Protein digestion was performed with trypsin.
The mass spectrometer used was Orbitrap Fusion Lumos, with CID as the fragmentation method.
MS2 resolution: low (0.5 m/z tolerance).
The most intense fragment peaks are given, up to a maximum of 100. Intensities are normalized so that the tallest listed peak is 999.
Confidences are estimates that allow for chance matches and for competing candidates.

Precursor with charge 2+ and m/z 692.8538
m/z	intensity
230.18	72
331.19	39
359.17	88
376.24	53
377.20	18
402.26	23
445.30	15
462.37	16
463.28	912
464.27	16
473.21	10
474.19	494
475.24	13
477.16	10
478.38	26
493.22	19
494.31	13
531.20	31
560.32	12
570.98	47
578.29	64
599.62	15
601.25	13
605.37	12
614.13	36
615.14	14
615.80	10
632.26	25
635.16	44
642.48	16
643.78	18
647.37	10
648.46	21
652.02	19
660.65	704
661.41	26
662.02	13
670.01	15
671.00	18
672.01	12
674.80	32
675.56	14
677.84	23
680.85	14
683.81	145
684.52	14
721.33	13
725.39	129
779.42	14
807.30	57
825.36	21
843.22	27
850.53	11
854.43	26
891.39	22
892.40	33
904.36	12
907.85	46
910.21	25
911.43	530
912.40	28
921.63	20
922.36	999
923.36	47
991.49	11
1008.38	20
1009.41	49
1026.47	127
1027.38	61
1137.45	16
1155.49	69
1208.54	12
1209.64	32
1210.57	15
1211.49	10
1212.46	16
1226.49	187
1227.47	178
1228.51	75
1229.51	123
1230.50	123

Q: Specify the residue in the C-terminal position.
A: K, lysine.

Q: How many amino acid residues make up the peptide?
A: 8 amino acid residues.

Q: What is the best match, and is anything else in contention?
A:
* [TMT6plex]-EDGEFDSK[TMT6plex] | 0.99

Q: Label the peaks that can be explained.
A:
ion	m/z
a1	331.19
b1	359.17
y1	376.24
y1 M+1	377.20
y2	463.28
y2 M+1	464.27
b2	474.19
b2 M+1	475.24
b3	531.20
y3	578.29
a4	632.26
prec-H2O++	683.81
y4	725.39
b5	807.30
y5	854.43
y6	911.43
y6 M+1	912.40
b6	922.36
b6 M+1	923.36
y7	1026.47
y7 M+1	1027.38

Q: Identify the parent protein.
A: BRCA1-associated RING domain protein 1 (BARD1, Q99728), residues 225 to 232.